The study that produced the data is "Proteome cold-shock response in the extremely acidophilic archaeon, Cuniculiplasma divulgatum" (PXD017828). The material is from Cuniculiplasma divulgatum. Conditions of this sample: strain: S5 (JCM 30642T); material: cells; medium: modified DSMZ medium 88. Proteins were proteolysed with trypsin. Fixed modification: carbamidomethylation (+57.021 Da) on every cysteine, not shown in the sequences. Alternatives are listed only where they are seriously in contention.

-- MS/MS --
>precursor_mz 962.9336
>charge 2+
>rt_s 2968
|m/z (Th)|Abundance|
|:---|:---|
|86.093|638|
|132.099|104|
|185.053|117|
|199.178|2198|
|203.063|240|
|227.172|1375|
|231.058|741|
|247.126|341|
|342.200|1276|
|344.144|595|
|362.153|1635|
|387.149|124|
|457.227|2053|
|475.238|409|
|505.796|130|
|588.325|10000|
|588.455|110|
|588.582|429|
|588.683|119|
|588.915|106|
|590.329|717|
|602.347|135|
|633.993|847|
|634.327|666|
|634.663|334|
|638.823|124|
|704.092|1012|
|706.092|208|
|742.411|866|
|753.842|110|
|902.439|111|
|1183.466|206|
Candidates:
1. GCEEESYQTVPAELANK 60%
2. something else 40%
What each peak is: 742.411: y7 | 1183.466: b10